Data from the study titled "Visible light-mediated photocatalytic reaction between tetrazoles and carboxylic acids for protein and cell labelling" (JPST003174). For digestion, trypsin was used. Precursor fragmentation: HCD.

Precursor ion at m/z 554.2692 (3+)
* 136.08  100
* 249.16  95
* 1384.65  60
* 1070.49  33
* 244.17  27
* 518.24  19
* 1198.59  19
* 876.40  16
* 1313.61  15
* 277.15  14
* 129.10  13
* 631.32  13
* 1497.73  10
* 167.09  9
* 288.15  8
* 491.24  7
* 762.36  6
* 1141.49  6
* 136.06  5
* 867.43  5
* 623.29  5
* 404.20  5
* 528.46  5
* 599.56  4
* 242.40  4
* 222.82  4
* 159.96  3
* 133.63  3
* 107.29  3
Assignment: YIADKH[+57.0215]NMLGGC[+57.0215]PK (confidence 0.80) or YIADK[+57.0215]HNMLGGC[+57.0215]PK (confidence 0.05)
Too few site-determining ions to place the modification firmly.
Ions assigned, taking the likeliest candidate: 244.17 is y2 +PK, 404.20 is y3 +C[+57.0215], 518.24 is y5 +GG, 631.32 is y6 +L, 762.36 is y7 +M, 876.40 is y8 +N, 1070.49 is y9 +H[+57.0215], 1198.59 is y10 +K, 1313.61 is y11 +D, 1384.65 is y12 +A, 1497.73 is y13 +I, 277.15 is b2 +YI, 129.10 is y1-H2O, 249.16 is a2, 136.08 is imm(Y)